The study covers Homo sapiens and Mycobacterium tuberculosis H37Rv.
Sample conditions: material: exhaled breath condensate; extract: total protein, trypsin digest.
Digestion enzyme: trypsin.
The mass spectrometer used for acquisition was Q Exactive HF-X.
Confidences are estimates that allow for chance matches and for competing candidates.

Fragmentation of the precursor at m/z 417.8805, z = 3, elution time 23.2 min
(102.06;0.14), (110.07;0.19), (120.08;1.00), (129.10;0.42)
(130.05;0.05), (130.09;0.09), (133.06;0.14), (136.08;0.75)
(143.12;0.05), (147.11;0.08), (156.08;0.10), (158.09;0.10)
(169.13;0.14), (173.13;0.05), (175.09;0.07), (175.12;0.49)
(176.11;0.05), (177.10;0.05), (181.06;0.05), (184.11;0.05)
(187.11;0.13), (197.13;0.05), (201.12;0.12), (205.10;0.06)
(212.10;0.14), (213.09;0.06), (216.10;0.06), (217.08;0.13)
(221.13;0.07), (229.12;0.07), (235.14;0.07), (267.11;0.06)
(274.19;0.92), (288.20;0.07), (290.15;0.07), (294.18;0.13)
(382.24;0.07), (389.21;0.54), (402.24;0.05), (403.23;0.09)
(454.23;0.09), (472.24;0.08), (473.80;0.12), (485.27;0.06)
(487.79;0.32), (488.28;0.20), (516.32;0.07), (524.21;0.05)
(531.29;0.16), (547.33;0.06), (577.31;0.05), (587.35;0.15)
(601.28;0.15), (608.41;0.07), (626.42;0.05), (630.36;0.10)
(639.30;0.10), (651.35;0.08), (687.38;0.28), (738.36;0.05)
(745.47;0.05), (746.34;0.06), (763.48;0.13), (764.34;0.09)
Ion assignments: 175.12 (y1); 274.19 (y2); 389.21 (y3); 488.28 (y4); 651.35 (y5); 472.24 (b4); 601.28 (b5); 764.34 (b6); 158.09 (y1-NH3); 454.23 (b4-H2O); 746.34 (b6-H2O); 217.08 (a2); 102.06 (imm(E)); 136.08 (imm(Y))
Interpretation: DEKVEYVDVR, 99%
Chemical formula: C54H86N14O20; Theoretical neutral mass: 1250.6143 Da; Intensity explained: 40%; Organism: Mycobacterium tuberculosis; Order not fixed by the main ion series: D1-V4